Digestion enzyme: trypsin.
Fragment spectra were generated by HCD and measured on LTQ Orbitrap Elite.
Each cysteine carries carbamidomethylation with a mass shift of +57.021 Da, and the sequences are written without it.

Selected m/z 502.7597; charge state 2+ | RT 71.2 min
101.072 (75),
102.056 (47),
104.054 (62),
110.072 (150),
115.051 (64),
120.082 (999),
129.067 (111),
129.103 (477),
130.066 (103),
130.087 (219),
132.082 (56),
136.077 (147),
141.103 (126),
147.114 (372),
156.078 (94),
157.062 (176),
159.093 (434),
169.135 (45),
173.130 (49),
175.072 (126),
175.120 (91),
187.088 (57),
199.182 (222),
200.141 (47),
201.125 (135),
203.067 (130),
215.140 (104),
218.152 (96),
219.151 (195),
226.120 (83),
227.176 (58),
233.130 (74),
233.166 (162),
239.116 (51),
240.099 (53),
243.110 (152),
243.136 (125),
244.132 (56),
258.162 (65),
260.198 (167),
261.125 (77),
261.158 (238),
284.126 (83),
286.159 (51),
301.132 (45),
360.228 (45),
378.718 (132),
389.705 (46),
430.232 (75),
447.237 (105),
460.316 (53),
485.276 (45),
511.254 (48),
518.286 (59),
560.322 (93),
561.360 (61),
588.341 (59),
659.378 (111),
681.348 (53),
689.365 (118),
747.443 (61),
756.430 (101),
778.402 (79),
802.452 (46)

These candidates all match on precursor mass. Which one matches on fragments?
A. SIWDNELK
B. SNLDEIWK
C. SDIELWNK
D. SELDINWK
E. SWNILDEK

Choose C, SDIELWNK.

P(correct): 0.99
Annotated peaks:
imm(E) 102.056
y1-H2O 129.103
y1-NH3 130.087
y1 147.114
imm(W) 159.093
a2 175.072
b2 203.067
y2-NH3 244.132
y2 261.158
y3 447.237
y4 560.322
y5 689.365
y6 802.452
Likely also present: VFPADINVK/2 at m/z 501.79, with y3 360.228, y5 588.341, y6 659.378, y7 756.430